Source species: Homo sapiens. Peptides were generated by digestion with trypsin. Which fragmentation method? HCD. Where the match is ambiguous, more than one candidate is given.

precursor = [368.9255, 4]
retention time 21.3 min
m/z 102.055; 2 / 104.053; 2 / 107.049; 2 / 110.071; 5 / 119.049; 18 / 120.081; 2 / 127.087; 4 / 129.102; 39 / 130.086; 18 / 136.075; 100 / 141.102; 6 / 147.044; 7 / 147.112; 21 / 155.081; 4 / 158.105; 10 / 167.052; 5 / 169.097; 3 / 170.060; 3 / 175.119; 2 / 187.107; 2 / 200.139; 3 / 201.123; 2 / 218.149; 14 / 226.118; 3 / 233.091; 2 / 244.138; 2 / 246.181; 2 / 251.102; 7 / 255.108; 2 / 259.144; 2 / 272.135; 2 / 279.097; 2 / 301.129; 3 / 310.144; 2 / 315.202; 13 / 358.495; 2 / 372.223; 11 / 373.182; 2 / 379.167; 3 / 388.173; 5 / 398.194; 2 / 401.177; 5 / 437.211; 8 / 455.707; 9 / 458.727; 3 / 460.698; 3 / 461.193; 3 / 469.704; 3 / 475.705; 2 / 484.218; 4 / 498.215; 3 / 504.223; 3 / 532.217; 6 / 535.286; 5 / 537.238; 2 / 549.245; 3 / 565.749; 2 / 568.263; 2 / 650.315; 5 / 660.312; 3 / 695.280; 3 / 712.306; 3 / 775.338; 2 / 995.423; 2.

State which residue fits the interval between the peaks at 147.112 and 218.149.
The gap amounts to 71.037; the matching residue is alanine (A) at residue mass 71.037.

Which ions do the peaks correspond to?
147.112 -> y1 | 218.149 -> y2 | 315.202 -> y3 | 158.105 -> y3++ | 372.223 -> y4 | 535.286 -> y5 | 650.315 -> y6 | 437.211 -> y11+++ | 279.097 -> b2 | 695.280 -> b5 | 469.704 -> b7++ | 129.102 -> y1-H2O | 130.086 -> y1-NH3 | 200.139 -> y2-H2O | 201.123 -> y2-NH3 | 460.698 -> b7-H2O++ | 461.193 -> b7-NH3++ | 251.102 -> a2 | 127.087 -> internal-GP-CO | 141.102 -> internal-PA-CO | 155.081 -> internal-GP | 169.097 -> internal-PA | 226.118 -> internal-GPA | 244.138 -> internal-DR-CO | 272.135 -> internal-DR | 401.177 -> internal-DRE | 532.217 -> internal-DREM | 102.055 -> imm(E) | 104.053 -> imm(M) | 136.075 -> imm(Y)

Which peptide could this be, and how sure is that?
YDREMKDYGPAK
ID confidence: almost certain, 99%